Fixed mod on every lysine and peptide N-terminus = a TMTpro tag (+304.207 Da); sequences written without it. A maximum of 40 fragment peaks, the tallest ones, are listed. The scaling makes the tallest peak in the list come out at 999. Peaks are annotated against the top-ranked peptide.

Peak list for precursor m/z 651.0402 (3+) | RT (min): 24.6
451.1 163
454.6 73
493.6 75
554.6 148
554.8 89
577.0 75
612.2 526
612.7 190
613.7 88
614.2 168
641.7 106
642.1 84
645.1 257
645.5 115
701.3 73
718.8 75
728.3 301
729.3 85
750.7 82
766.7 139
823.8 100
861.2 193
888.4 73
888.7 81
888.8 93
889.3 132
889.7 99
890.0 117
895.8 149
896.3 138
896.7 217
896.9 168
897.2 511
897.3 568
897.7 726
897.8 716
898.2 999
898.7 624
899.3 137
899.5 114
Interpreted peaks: y_1 (451.1); y_2 (614.2); y_3 (728.3); y_8^2 (766.7); b_3^2 (454.6); b_5^2 (554.6); b_6^2 (612.2); b_8^2 (750.7); precursor-H2O^3 (645.1); y_3 13C (729.3)
Possible peptides: {"NGKAEDNYK": 0.98}
PTMs: only the fixed ones; Calculated monoisotopic mass: 1950.0992 Da; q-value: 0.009; Neutral mass: 1950.099 Da

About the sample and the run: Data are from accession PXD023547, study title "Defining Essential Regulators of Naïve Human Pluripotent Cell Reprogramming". Species sampled: Homo sapiens. Sample conditions: material: pluripotent stem cell chromatin; extract: anti-PCGF3+5 chromatin immunoprecipitation (RIME). Digestion of the proteins employed trypsin. Spectra from Orbitrap Fusion Lumos, fragmentation method CID. Fragment masses are of low resolution, good to about 0.5 m/z.